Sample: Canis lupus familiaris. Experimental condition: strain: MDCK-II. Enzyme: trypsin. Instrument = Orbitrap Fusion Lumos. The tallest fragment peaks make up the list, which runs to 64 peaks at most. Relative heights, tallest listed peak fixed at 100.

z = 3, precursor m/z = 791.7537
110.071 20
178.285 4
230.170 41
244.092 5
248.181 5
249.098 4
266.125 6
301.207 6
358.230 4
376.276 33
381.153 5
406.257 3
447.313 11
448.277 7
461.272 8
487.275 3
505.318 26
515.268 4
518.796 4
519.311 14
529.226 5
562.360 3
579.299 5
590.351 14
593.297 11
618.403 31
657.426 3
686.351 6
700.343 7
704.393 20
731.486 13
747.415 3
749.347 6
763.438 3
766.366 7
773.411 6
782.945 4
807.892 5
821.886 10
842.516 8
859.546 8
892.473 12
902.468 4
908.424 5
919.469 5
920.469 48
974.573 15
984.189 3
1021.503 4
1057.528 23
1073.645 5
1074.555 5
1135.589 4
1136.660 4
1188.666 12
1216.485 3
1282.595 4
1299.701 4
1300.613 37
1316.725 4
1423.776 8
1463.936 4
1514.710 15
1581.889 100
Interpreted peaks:
y1+ +K(tmt)	376.276
y2+ +E	505.318
y3+ +I	618.403
y4+ +L	731.486
y5+ +Q	859.546
y6+ +D	974.573
y7+ +V	1073.645
y8+ +D	1188.666
y9+ +Q	1316.725
b1+ +(tmt)-A	301.207
b2+ +F	448.277
b3+ +A	519.311
b4+ +A	590.351
b5+ +N	704.393
b7+ +SE	920.469
b8+ +H	1057.528
b9++ +Q	593.297
b10+ +D	1300.613
b11++ +V	700.343
b12+ +D	1514.710
b13++ +Q	821.886
y5-NH3+	842.516
y9-NH3+	1299.701
y14-NH3++	919.469
b6-H2O+	773.411
b10-H2O+	1282.595
b12-NH3++	749.347
a7+	892.473
int(QD)	244.092
int(HQ)	266.125
int(HQD)	381.153
imm H	110.071
cleaved tag	230.170
Peptide: (tmt)-AFAANSEHQDVDQLIEK(tmt) [99%]
Elemental formula: C98[13C]8H167N25[15N]2O34
Mass error: +0.6 ppm
Bonds covered: 15 of 16
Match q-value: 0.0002
Species: Canis lupus
Neutral mass: 2372.239 Da